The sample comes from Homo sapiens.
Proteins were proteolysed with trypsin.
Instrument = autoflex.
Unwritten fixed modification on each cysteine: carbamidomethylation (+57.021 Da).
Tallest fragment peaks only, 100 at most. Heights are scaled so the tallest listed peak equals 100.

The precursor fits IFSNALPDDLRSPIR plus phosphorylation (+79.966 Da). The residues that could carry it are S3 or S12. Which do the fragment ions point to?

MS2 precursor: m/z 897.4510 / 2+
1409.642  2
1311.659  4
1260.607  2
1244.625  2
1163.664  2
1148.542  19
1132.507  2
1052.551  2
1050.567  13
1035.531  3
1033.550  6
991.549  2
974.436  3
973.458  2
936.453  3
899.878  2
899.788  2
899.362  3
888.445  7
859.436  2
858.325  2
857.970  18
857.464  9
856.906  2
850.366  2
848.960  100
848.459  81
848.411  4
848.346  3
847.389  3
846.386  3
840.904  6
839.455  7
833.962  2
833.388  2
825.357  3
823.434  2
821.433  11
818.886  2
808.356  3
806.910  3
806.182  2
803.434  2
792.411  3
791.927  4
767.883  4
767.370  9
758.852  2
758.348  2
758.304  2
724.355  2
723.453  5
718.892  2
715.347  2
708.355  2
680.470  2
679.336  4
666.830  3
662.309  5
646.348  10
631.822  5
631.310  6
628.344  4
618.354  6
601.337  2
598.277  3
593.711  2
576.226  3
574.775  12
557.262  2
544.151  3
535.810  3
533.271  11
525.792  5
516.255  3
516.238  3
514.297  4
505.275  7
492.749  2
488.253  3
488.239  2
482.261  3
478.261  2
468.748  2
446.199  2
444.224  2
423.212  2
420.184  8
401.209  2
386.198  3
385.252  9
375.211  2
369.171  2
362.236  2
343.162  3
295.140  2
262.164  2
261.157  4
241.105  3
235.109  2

Supporting ion data: b(5) at 533.271, y(9) 2+ at 574.775 and y(9) at 1148.542. Fit: S12, not S3. Site = S12; peptide = IFSNALPDDLRS[+79.9663]PIR.

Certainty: 99%
Fragment matches: 261.157 is b(2) | 385.252 is y(3) | 420.184 is internal-FSNA | 444.224 is b(4)-H2O | 505.275 is a(5) | 516.238 is b(5)-NH3 | 525.792 is y(9)-H3PO4 2+ | 533.271 is b(5) | 574.775 is y(9) 2+ | 618.354 is a(6) | 628.344 is b(6)-H2O | 631.310 is y(10) 2+ | 646.348 is b(6) | 666.830 is y(11) 2+ | 708.355 is y(5) | 715.347 is y(12)-NH3 2+ | 723.453 is y(6)-H3PO4 | 758.852 is y(13)-NH3 2+ | 767.370 is y(13) 2+ | 791.927 is y(14)-H3PO4 2+ | 803.434 is y(6)-H2O | 821.433 is y(6) | 840.904 is y(14) 2+ | 848.459 is precursor-H3PO4 2+ | 848.960 is precursor-H3PO4 2+ M+1 | 888.445 is precursor-H2O 2+ | 936.453 is y(7) | 973.458 is b(9) | 1050.567 is y(9)-H3PO4 | 1148.542 is y(9) | 1163.664 is y(10)-H3PO4 | 1311.659 is b(12)-H3PO4 | 1409.642 is b(12)